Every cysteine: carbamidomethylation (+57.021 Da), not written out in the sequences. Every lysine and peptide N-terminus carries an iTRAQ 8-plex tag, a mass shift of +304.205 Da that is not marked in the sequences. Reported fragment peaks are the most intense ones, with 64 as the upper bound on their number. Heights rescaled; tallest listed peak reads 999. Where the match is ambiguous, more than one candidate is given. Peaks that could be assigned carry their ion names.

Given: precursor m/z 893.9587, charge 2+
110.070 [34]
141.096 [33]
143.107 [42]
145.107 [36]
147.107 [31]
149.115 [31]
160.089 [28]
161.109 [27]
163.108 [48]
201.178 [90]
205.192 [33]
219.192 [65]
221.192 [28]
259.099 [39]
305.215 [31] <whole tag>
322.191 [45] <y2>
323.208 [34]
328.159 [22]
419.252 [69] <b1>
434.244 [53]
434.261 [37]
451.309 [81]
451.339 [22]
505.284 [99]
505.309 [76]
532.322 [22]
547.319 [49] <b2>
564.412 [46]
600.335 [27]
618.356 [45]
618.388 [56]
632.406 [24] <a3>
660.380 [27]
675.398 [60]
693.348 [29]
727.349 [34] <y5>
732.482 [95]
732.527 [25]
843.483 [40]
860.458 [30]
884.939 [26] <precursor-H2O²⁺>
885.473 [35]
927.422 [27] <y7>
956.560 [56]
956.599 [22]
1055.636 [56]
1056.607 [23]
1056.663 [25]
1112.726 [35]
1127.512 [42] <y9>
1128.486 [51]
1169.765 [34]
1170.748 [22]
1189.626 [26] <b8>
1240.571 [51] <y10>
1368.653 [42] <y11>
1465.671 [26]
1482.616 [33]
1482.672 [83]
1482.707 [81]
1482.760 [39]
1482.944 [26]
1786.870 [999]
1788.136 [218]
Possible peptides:
1. NQLAEAEEFEFR [strong]
Modifications: only the fixed ones
Chemical formula: C72[13C]7H119N20[15N]O26
Calculated monoisotopic mass: 1785.8840 Da
Source protein: RNase H type-1 domain-containing protein (Ahy_B10g100557, A0A444WX62)
Species: Arachis hypogaea
Residues the ladder does not order: A4-E5, A6-E7, F9-E10, F11-R12

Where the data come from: The material is from Arachis hypogaea. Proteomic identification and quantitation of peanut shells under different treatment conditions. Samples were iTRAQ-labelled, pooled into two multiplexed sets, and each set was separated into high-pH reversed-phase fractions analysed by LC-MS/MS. Conditions of this sample: run type: fraction series; material: shell; extract: high-pH reversed-phase peptide fraction; itraq channels: mixed treatment conditions. Digestion of the proteins employed trypsin. Analysis was carried out on TripleTOF 5600.